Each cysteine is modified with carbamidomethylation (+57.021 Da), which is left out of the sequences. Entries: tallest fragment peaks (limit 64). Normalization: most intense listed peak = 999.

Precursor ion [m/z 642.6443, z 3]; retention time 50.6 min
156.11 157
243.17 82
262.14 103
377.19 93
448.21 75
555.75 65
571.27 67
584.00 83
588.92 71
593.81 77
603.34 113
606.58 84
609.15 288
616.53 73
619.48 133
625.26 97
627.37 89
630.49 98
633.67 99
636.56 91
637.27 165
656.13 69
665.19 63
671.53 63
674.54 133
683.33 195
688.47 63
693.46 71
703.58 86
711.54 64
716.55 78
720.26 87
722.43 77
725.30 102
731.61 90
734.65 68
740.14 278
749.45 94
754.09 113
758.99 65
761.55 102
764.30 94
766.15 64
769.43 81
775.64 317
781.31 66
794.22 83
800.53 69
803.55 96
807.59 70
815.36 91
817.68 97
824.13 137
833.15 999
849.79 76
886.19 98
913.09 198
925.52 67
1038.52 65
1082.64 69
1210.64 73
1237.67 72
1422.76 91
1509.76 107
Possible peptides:
  TCDALQAKIREAYYSH	99%
Chemical formula: C83H128N24O27S
Matched intensity: 51%
Cleavages seen: 12 of 15
Protein match: proton-translocating NAD(P)(+) transhydrogenase (LOC110077267, A0A6J0TE31)
Fragment annotation:
156.11  y1
243.17  y2
769.43  y6
925.52  y7
1038.52  y8
584.00  y9^2
1237.67  y10
619.48  y10^2
683.33  y11^2
740.14  y12^2
775.64  y13^2
833.15  y14^2
555.75  y14^3
913.09  y15^2
609.15  y15^3
262.14  b2
377.19  b3
448.21  b4
886.19  b15^2
674.54  y11-H2O^2
824.13  y14-H2O^2

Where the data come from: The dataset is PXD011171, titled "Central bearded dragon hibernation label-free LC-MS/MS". Organism(s): Pogona vitticeps. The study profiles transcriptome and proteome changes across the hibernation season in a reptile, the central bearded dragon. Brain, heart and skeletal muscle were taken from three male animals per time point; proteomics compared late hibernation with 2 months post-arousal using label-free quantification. The digest was prepared with trypsin. Data were collected on Orbitrap Fusion Lumos. Fragment tolerance: 0.5 m/z.